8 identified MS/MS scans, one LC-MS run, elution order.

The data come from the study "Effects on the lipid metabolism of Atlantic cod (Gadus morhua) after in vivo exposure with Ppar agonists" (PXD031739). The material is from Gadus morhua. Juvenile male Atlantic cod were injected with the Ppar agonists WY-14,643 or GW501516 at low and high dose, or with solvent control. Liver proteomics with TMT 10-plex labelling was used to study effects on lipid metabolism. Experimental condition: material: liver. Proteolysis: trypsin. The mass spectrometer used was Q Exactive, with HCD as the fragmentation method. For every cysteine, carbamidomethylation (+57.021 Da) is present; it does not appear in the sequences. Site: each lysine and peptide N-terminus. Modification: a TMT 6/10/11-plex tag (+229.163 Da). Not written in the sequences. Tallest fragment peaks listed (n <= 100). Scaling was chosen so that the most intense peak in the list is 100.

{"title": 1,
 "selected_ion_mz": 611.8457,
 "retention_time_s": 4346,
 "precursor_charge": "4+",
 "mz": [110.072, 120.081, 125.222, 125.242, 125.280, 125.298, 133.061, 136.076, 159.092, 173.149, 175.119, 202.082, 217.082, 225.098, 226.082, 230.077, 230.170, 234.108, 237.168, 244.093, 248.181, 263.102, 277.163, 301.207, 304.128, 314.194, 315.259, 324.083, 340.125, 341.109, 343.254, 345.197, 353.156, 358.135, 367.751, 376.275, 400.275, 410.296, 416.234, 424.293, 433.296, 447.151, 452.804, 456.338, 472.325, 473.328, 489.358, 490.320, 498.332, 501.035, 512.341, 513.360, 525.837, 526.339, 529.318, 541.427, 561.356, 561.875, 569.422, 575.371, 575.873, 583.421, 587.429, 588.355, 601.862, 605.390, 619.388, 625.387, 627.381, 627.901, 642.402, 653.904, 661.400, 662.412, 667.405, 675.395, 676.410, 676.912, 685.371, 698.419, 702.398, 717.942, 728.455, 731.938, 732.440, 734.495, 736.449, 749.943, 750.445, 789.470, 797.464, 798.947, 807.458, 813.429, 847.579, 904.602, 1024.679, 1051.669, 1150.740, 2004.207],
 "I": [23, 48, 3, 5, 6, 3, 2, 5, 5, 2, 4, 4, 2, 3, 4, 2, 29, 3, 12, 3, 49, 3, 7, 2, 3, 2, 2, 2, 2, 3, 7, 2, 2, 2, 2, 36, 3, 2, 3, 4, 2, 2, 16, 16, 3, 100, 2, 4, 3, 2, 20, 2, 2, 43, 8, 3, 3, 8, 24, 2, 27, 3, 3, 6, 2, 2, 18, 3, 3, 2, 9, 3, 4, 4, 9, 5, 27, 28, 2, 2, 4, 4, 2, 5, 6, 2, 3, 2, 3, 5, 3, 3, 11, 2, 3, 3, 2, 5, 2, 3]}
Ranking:
#1 KFLGFVSNFDQNDPK selected as M+1 (99%)
Calculated monoisotopic mass: 2442.3516 Da
Organism: Gadus morhua
Fragment matches: F immonium = 120.08, SN internal = 202.08, ND internal = 230.08, whole tag = 230.17, y2++ = 237.17, DQ internal = 244.09, FD internal = 263.10, DQN internal = 358.14, b2++ = 367.75, y1 = 376.28, b3++ = 424.29, b4++ = 452.80, y2 = 473.33, b5++ = 526.34, b6++ = 575.87, b1 = 587.43, y3 = 588.36, b7++ = 619.39, b8-H2O++ = 667.41, b8++ = 676.41, b8++ 13C = 676.91, y4-NH3 = 685.37, y4 = 702.40, b2 = 734.50, b9++ = 749.94, b9++ 13C = 750.45, b10-NH3++ = 798.95, b10++ = 807.46, y5-NH3 = 813.43, b3 = 847.58, b4 = 904.60, b5 = 1051.67, b6 = 1150.74

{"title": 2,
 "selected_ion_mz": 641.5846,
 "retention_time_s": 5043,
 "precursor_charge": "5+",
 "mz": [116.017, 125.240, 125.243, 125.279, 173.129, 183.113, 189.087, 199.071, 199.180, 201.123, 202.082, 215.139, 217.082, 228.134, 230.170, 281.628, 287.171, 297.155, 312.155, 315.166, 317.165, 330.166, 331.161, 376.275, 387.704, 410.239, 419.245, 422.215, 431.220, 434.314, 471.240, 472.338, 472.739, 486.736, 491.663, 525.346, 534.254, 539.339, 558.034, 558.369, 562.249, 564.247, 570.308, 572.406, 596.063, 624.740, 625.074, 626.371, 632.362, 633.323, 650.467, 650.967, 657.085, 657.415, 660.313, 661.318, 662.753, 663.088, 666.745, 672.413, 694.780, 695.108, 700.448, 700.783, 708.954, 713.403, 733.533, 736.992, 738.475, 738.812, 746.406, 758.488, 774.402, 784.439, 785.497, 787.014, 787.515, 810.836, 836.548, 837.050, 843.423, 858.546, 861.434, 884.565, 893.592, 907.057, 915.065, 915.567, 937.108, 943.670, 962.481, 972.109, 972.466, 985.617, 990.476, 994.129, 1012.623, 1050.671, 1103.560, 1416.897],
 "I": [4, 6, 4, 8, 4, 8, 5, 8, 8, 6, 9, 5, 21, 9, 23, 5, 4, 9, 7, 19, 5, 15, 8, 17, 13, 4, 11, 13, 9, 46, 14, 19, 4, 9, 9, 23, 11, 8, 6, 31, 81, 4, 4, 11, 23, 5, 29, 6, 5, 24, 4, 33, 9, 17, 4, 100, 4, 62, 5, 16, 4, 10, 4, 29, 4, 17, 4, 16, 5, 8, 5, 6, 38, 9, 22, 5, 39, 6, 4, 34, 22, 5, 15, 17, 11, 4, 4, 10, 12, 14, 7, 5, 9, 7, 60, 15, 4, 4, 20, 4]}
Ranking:
#1 DGCVLSELINSLVTGDKPIKK selected as M+1 (99%)
Calculated monoisotopic mass: 3201.8818 Da
Organism: Gadus morhua
Fragment matches: LS-CO internal = 173.13, LS-H2O internal = 183.11, SE-CO internal = 189.09, SE-H2O internal = 199.07, LS internal = 201.12, NS internal = 202.08, SE internal = 217.08, IN internal = 228.13, whole tag = 230.17, INS-H2O internal = 297.16, LSE-H2O internal = 312.16, INS internal = 315.17, LSE internal = 330.17, y1 = 376.28, y5+++ = 434.31, y4++ = 472.34, y7+++ = 491.66, y8+++ = 525.35, a3 = 534.25, y9+++ = 558.37, b3 = 562.25, y10+++ = 596.06, y11+++ = 625.07, a4 = 633.32, y5++ = 650.97, b4 = 661.32, y12+++ = 663.09, y13+++ = 700.78, y2 = 733.53, y7++ = 736.99, y14+++ = 738.48, y14+++ 13C = 738.81, a5 = 746.41, b5 = 774.40, y8++ = 787.52, y9++ = 837.05, b6-H2O = 843.42, b6 = 861.43, y10++ = 893.59, y11++ = 937.11, y4 = 943.67, a7 = 962.48, b7-H2O = 972.47, y12-NH3++ = 985.62, b7 = 990.48, y12++ = 994.13, y13++ = 1050.67, b8 = 1103.56

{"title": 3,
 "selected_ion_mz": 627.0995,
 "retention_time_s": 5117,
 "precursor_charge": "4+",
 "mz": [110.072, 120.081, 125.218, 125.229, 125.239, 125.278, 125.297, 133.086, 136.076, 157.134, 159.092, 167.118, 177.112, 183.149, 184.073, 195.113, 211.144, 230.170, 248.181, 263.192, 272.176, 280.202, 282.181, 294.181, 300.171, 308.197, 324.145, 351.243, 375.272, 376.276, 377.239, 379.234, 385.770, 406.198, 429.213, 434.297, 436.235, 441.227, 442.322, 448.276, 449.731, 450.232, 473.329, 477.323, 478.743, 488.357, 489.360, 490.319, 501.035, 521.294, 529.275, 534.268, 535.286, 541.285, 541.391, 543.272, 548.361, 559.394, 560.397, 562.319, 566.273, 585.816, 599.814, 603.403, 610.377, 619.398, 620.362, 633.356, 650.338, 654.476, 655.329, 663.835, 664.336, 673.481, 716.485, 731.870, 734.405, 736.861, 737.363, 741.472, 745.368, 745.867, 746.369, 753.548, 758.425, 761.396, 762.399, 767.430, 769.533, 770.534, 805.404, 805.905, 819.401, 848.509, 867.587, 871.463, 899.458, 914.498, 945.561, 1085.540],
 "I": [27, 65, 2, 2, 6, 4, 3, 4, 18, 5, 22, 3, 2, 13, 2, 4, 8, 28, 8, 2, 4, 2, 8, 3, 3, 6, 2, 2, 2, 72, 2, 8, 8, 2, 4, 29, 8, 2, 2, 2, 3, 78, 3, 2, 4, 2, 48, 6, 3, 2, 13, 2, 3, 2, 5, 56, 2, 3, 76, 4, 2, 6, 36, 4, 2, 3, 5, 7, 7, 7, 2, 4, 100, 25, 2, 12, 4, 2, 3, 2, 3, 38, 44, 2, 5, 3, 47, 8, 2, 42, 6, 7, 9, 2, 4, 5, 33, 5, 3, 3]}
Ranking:
#1 FANAEHWLEYFPPLAIK selected as M+1 (99%)
Calculated monoisotopic mass: 2503.3669 Da
Organism: Gadus morhua
Fragment matches: H immonium = 110.07, F immonium = 120.08, Y immonium = 136.08, W immonium = 159.09, PP-CO internal = 167.12, PL-CO internal = 183.15, PP internal = 195.11, PL internal = 211.14, whole tag = 230.17, WL-CO internal = 272.18, PLA internal = 282.18, WL internal = 300.17, PPL internal = 308.20, HW internal = 324.15, y1 = 376.28, b1 = 377.24, PPLA internal = 379.23, y5++ = 385.77, LEY internal = 406.20, WLE internal = 429.21, y6++ = 434.30, b6-H2O++ = 441.23, b2 = 448.28, b6++ = 450.23, y2 = 489.36, b7-H2O++ = 534.27, b7++ = 543.27, y3 = 560.40, b3 = 562.32, EHWL internal = 566.27, b8++ = 599.81, b4 = 633.36, b9-H2O++ = 655.33, b9++ = 664.34, y4 = 673.48, a5 = 734.41, b10-H2O++ = 736.86, b10-H2O++ 13C = 737.36, b5-NH3 = 745.37, b10++ = 745.87, b10++ 13C = 746.37, b5 = 762.40, y5 = 770.53, b11++ = 819.40, y6 = 867.59, a6 = 871.46, b6 = 899.46, b7 = 1085.54

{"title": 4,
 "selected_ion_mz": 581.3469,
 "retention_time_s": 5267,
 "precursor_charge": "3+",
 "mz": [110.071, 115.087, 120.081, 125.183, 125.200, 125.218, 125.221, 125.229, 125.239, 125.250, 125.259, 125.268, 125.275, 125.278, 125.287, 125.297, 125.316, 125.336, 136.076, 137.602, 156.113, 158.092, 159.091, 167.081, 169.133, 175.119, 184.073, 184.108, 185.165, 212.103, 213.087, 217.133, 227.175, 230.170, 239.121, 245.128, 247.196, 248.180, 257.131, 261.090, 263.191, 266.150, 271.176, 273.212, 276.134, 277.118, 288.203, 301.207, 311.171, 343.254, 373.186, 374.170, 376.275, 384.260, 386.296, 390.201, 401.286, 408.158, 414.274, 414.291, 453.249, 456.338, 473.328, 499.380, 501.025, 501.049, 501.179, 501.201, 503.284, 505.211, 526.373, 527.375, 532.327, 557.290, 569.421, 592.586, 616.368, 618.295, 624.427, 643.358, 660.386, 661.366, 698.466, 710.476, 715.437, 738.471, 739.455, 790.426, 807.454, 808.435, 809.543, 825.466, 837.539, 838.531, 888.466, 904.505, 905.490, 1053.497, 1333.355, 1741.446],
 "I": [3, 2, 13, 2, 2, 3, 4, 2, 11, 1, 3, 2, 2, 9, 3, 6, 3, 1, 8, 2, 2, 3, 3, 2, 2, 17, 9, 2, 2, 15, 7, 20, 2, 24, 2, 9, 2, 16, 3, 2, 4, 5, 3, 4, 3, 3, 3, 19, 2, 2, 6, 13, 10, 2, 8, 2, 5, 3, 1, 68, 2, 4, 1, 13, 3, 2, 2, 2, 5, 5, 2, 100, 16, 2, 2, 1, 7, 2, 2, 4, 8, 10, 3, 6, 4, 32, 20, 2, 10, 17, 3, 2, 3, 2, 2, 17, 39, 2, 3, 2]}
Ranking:
#1 ALIPNVPFQ[+0.9840]MLLR (85%)
#2 other (15%)
Calculated monoisotopic mass: 1741.0163 Da
Organism: Gadus morhua
Fragment matches: F immonium = 120.08, y1-NH3 = 158.09, y1 = 175.12, PN-CO internal = 184.11, PN internal = 212.10, PF-CO internal = 217.13, LI internal = 227.18, whole tag = 230.17, PF internal = 245.13, Q[+0.9840]M internal = 261.09, y2-NH3 = 271.18, a1 = 273.21, FQ[+0.9840] internal = 277.12, y2 = 288.20, b1 = 301.21, PNV internal = 311.17, PFQ[+0.9840] internal = 374.17, y3-NH3 = 384.26, a2 = 386.30, y3 = 401.29, FQ[+0.9840]M internal = 408.16, b2 = 414.29, y7++ = 453.25, a3 = 499.38, PFQ[+0.9840]M internal = 505.21, b3 = 527.38, y4 = 532.33, PFQ[+0.9840]ML internal = 618.30, b4 = 624.43, y5 = 661.37, a5 = 710.48, b5 = 738.47, y6 = 808.44, a6 = 809.54, b6 = 837.54, y7-NH3 = 888.47, y7 = 905.49

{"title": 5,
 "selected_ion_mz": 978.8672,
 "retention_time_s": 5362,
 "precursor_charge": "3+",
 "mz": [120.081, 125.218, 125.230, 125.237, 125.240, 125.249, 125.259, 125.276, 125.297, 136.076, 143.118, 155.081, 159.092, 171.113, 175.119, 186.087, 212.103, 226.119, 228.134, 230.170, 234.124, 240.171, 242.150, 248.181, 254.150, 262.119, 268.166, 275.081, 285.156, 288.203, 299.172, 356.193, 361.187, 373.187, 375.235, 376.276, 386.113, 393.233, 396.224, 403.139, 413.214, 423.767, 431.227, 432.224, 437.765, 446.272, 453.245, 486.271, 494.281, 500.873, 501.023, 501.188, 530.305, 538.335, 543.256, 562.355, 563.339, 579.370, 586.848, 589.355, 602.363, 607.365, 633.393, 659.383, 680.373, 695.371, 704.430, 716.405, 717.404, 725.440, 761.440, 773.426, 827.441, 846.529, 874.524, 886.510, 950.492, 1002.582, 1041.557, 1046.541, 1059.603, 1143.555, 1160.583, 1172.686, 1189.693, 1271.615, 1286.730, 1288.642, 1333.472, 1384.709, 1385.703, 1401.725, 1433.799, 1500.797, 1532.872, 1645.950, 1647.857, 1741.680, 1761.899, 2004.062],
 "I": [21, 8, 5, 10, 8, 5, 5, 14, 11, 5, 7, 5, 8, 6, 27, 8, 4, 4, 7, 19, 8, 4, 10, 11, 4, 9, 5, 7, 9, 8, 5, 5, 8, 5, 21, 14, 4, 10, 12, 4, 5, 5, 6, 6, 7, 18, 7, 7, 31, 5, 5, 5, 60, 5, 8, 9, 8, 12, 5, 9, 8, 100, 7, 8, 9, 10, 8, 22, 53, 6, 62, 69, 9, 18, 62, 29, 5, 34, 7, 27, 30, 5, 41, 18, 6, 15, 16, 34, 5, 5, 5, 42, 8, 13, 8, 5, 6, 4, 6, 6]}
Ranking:
#1 YTLPGIQGLNFVLQNCLGGGGVASLR selected as M+1 (99%)
Calculated monoisotopic mass: 2932.5796 Da
Organism: Gadus morhua
Fragment matches: F immonium = 120.08, Y immonium = 136.08, GI-CO internal = 143.12, PG internal = 155.08, GI internal = 171.11, y1 = 175.12, QG internal = 186.09, LN internal = 228.13, whole tag = 230.17, NF-CO internal = 234.12, IQ internal = 242.15, NF internal = 262.12, LPG internal = 268.17, NC internal = 275.08, GLN internal = 285.16, y2 = 288.20, GIQ internal = 299.17, LQN internal = 356.19, NFV internal = 361.19, y3 = 375.24, b1 = 393.23, PGIQ internal = 396.22, QNC internal = 403.14, QGLN internal = 413.21, GLNF internal = 432.22, y4 = 446.27, PGIQG internal = 453.25, b2 = 494.28, a3 = 579.37, b3-H2O = 589.36, y6 = 602.36, b3 = 607.37, y7 = 659.38, y8 = 716.41, y8 13C = 717.40, b5 = 761.44, y9 = 773.43, a6 = 846.53, b6 = 874.52, y10 = 886.51, b7 = 1002.58, y11 = 1046.54, b8 = 1059.60, y12-NH3 = 1143.56, y12 = 1160.58, b9 = 1172.69, y13-NH3 = 1271.62, b10 = 1286.73, y13 = 1288.64, y14-NH3 = 1384.71, y14-NH3 13C = 1385.70, y14 = 1401.73, b11 = 1433.80, y15 = 1500.80, b12 = 1532.87, b13 = 1645.95, y16 = 1647.86, y17 = 1761.90

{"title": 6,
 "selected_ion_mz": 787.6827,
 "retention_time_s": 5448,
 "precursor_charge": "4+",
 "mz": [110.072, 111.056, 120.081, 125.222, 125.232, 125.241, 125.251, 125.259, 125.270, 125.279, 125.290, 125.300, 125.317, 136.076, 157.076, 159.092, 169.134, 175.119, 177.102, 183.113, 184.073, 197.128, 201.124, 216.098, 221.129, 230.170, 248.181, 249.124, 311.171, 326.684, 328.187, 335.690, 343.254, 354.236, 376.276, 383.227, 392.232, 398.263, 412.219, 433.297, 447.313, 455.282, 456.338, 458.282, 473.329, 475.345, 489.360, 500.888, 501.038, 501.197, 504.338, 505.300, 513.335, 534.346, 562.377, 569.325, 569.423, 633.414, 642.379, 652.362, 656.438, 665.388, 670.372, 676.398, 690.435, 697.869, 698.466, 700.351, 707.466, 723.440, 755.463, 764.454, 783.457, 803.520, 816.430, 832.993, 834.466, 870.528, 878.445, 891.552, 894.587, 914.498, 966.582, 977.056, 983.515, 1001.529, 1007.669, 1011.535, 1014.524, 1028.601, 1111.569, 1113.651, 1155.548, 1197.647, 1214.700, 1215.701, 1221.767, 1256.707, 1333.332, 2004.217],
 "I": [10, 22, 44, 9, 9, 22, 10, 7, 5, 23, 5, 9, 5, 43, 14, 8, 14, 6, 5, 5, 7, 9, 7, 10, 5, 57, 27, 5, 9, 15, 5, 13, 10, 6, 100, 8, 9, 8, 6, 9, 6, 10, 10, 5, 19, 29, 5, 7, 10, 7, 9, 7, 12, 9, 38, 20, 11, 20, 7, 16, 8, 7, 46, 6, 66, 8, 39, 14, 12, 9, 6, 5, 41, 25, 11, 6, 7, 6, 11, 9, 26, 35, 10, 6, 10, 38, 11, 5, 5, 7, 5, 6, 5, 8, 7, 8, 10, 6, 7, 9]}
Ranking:
#1 GPANTLMSPVNTYGSLVTFYLGASVK selected as M+2 (98%)
Calculated monoisotopic mass: 3144.6935 Da
Organism: Gadus morhua
Fragment matches: F immonium = 120.08, Y immonium = 136.08, PV-CO internal = 169.13, SL-H2O internal = 183.11, PV internal = 197.13, SL internal = 201.12, NT internal = 216.10, TF-CO internal = 221.13, whole tag = 230.17, TF internal = 249.12, PVN internal = 311.17, y1 = 376.28, PVNT internal = 412.22, b3 = 455.28, y2 = 475.35, y3 = 562.38, b4 = 569.33, y4 = 633.41, a5 = 642.38, b5-H2O = 652.36, b5 = 670.37, y5 = 690.44, a6 = 755.46, b6 = 783.46, y6 = 803.52, b7 = 914.50, y7 = 966.58, b8-H2O = 983.52, b8 = 1001.53, y8 = 1113.65, b10 = 1197.65, y9 = 1214.70, y9 13C = 1215.70

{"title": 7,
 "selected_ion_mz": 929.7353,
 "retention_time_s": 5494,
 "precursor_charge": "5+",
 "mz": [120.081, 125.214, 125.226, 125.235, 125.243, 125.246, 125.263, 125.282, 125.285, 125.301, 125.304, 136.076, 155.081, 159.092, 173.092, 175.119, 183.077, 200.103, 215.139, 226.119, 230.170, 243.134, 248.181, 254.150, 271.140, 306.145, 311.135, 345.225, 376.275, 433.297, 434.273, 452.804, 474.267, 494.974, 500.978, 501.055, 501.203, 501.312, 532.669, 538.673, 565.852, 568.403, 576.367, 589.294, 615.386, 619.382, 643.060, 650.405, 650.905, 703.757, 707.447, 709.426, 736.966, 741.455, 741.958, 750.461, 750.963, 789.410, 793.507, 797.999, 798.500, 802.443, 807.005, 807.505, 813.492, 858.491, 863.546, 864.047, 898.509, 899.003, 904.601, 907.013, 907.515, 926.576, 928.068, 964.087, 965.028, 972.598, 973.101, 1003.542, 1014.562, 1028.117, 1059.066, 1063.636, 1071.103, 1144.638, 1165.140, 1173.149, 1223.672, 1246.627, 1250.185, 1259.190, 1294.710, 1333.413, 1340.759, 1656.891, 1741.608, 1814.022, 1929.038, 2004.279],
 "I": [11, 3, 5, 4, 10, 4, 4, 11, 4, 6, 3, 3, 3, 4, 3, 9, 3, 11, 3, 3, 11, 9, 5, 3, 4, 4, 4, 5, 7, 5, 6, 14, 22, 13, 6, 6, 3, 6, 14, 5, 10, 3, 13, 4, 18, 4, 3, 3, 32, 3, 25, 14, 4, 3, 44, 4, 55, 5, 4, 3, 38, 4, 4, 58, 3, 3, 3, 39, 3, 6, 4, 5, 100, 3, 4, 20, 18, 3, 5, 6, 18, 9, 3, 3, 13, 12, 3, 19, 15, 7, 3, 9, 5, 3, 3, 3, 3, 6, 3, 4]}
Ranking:
#1 GFLKPEVALSLLEAQAATGFIVDPLKNETLTVDEAVR selected as M+2 (99%)
Calculated monoisotopic mass: 4641.6242 Da
Fragment matches: F immonium = 120.08, AT-H2O internal = 155.08, AT internal = 173.09, y1 = 175.12, AQ internal = 200.10, TL internal = 215.14, whole tag = 230.17, LE internal = 243.13, AQA internal = 271.14, TGF internal = 306.15, y3 = 345.23, b4++ = 452.80, y4 = 474.27, b6++ = 565.85, LKP internal = 568.40, y5 = 589.29, b7++ = 615.39, b8++ = 650.91, b9++ = 707.45, b10-H2O++ = 741.96, b10++ = 750.96, y7 = 789.41, b11-H2O++ = 798.50, y12++ = 802.44, b11++ = 807.51, b12++ = 864.05, y14-H2O++ = 898.51, y14-NH3++ = 899.00, b4 = 904.60, y14++ = 907.52, b14++ = 964.09, y15++ = 965.03, y9 = 1003.54, y16++ = 1014.56, b15++ = 1028.12, b16++ = 1063.64, y17++ = 1071.10, y18++ = 1144.64, y19++ = 1173.15, y20++ = 1223.67, y11 = 1246.63, y21-H2O++ = 1250.19, y21++ = 1259.19, y22++ = 1294.71, y14 = 1814.02, y15 = 1929.04

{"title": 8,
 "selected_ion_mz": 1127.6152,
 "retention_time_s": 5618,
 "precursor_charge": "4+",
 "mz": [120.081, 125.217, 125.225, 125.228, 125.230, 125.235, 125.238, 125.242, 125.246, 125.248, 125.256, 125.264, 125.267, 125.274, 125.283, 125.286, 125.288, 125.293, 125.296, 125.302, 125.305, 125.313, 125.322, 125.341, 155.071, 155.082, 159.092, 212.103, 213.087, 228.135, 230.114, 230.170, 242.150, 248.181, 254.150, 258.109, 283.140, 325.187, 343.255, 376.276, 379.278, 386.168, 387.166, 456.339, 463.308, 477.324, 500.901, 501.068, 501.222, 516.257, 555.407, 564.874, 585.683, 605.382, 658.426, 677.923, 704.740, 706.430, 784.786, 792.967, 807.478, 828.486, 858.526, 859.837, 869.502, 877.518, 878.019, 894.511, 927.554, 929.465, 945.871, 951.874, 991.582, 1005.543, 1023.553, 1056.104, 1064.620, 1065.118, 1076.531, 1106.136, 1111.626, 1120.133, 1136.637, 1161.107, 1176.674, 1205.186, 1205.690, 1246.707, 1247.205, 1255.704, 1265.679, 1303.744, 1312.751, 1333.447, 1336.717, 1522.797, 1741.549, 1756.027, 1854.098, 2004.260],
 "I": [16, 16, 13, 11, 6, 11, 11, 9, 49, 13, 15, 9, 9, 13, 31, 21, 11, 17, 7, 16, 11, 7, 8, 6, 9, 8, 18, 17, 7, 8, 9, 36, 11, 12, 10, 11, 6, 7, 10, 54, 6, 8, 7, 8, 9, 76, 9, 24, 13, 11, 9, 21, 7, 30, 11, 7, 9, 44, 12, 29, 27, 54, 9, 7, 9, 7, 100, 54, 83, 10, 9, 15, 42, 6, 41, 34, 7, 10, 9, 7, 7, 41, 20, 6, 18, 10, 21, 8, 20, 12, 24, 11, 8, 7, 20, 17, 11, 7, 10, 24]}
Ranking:
#1 LLVSEKPETEAVVQEQLGTLQTMWAELESTTQTK selected as M+2 (98%)
Calculated monoisotopic mass: 4504.4231 Da
Organism: Gadus morhua
Fragment matches: W immonium = 159.09, QT-H2O internal = 212.10, VQ internal = 228.14, QT internal = 230.11, whole tag = 230.17, QL internal = 242.15, QE internal = 258.11, b1 = 343.26, y1 = 376.28, QEQ internal = 386.17, WAE internal = 387.17, b2 = 456.34, y2 = 477.32, b3 = 555.41, b6++ = 564.87, y3 = 605.38, b8++ = 677.92, y4 = 706.43, b10++ = 792.97, y5 = 807.48, b11++ = 828.49, b12-NH3++ = 869.50, b12++ = 878.02, y6 = 894.51, b13++ = 927.55, b14++ = 991.58, y7-H2O = 1005.54, y7 = 1023.55, b15++ = 1056.10, b16-NH3++ = 1111.63, b16++ = 1120.13, y8 = 1136.64, b17++ = 1176.67, b18++ = 1205.19, b18++ 13C = 1205.69, b19-H2O++ = 1246.71, b19-NH3++ = 1247.21, b19++ = 1255.70, y9 = 1265.68, b20-NH3++ = 1303.74, y10 = 1336.72, y11 = 1522.80, b13 = 1854.10